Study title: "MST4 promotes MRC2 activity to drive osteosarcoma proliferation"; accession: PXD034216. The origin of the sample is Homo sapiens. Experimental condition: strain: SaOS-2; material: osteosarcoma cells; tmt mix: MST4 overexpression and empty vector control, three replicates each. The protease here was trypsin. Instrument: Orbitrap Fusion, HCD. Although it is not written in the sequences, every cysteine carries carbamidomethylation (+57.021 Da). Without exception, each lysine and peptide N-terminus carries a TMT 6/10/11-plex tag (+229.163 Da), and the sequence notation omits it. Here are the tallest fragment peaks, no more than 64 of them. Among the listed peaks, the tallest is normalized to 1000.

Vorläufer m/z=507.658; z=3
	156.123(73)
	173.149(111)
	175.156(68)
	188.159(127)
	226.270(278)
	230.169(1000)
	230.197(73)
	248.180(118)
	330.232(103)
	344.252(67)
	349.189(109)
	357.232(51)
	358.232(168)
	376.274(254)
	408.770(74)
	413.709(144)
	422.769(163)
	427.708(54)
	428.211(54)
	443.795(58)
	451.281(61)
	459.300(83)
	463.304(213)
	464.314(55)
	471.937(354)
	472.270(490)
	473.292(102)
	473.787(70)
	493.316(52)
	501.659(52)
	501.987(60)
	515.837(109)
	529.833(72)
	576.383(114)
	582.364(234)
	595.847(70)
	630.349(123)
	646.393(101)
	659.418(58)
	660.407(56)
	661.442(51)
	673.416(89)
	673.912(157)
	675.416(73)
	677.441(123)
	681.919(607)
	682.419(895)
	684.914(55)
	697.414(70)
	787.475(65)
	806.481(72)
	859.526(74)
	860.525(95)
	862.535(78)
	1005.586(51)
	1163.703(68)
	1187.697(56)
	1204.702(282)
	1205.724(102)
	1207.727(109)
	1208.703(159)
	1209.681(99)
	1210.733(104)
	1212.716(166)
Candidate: QKETISK 99%
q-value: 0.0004 | Order not shown by the fragments: none
Peaks accounted for:
	156.123(73) [?]
	173.149(111) [?]
	175.156(68) [?]
	188.159(127) [?]
	226.270(278) [?]
	230.169(1000) [whole tag]
	230.197(73) [?]
	248.180(118) [?]
	330.232(103) [a1]
	344.252(67) [?]
	349.189(109) [?]
	357.232(51) [?]
	358.232(168) [b1]
	376.274(254) [y1]
	408.770(74) [?]
	413.709(144) [?]
	422.769(163) [b3++]
	427.708(54) [?]
	428.211(54) [?]
	443.795(58) [?]
	451.281(61) [?]
	459.300(83) [?]
	463.304(213) [y2]
	464.314(55) [?]
	471.937(354) [?]
	472.270(490) [?]
	473.292(102) [b4++]
	473.787(70) [?]
	493.316(52) [?]
	501.659(52) [precursor-H2O+++]
	501.987(60) [precursor-NH3+++]
	515.837(109) [?]
	529.833(72) [b5++]
	576.383(114) [y3]
	582.364(234) [y6++]
	595.847(70) [?]
	630.349(123) [?]
	646.393(101) [?]
	659.418(58) [y4-H2O]
	660.407(56) [y4-NH3]
	661.442(51) [?]
	673.416(89) [?]
	673.912(157) [?]
	675.416(73) [?]
	677.441(123) [y4]
	681.919(607) [?]
	682.419(895) [?]
	684.914(55) [?]
	697.414(70) [?]
	787.475(65) [?]
	806.481(72) [y5]
	859.526(74) [?]
	860.525(95) [?]
	862.535(78) [?]
	1005.586(51) [?]
	1163.703(68) [?]
	1187.697(56) [?]
	1204.702(282) [?]
	1205.724(102) [?]
	1207.727(109) [?]
	1208.703(159) [?]
	1209.681(99) [?]
	1210.733(104) [?]
	1212.716(166) [?]